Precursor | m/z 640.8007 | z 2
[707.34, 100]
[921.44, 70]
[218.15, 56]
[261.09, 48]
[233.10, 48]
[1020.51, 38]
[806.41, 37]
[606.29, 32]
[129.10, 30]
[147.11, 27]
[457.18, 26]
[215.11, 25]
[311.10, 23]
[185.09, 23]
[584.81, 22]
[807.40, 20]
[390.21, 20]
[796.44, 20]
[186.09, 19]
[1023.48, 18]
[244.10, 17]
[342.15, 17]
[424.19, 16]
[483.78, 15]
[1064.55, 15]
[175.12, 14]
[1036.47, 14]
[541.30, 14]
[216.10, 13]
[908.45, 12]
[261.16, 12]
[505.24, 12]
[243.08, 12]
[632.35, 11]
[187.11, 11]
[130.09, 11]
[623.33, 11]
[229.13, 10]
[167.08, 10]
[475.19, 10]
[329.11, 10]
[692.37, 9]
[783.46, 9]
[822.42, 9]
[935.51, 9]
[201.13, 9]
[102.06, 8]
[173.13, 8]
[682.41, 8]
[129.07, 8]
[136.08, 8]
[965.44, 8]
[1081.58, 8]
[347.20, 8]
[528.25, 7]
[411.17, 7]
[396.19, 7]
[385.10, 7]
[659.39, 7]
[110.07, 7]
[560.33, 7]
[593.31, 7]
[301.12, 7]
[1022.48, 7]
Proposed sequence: EMVDVTTDSQR
Match confidence: firm
Competing matches: none
Mass error: +12.0 ppm | Bonds covered: 8 of 10
Peak labels:
102.06  a1
175.12  y1
187.11  int. VD-CO
215.11  int. VD
216.10  int. SQ
233.10  a2
243.08  b2-H2O
261.09  b2
342.15  b3-H2O
390.21  y3
457.18  b4-H2O
475.19  b4
505.24  y4
606.29  y5
707.34  y6
806.41  y7
921.44  y8
1020.51  y9
Another precursor seems to contribute: LSDGLHQAIEAK (2+), giving y1 147.11, b2 201.13, y2 218.15, y3 347.20, b6 623.33, y6 659.39, y7 796.44, b8 822.42, b9 935.51, b10 1064.55, y10 1081.58

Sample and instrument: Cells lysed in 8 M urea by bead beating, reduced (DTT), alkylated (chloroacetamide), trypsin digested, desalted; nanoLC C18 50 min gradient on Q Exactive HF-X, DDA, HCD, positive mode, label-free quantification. The sample: material: bacterial cells; medium: meat simulation medium; time: exponential growth phase. The digestion used trypsin. The instrument in this experiment was Q Exactive HF-X; ions were fragmented by HCD.